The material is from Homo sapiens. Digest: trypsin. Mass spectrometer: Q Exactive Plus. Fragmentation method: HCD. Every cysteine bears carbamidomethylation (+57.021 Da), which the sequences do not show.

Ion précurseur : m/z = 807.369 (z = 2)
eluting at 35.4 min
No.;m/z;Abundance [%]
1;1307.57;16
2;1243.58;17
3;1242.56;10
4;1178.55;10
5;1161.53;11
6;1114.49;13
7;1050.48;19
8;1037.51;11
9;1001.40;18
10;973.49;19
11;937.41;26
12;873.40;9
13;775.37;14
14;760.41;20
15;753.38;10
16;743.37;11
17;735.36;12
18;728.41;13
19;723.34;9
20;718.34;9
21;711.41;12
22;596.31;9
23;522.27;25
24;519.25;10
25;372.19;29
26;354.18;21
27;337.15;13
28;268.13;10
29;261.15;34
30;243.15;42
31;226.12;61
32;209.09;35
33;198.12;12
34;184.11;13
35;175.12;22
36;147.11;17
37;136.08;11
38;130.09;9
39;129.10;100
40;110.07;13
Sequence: NKEQLSDM[Oxidation]MM[Oxidation]INK
Assignment confidence: unlikely
Lower-ranked matches: NKEQLSDM[Oxidation]M[Oxidation]MINK [unlikely]; NKEQLSDMM[Oxidation]M[Oxidation]INK [unlikely]
Organism: Homo sapiens
Matched peaks, assuming the first:
129.10,y_1-H2O
130.09,y_1-NH3
147.11,y_1
226.12,b_2-NH3
243.15,b_2
261.15,y_2
354.18,b_3-H2O
372.19,b_3
596.31,b_5-NH3
775.37,parent-CH4SO++
937.41,y_8-CH4SO
1001.40,y_8
1114.49,y_9
1178.55,y_10-CH4SO
1242.56,y_10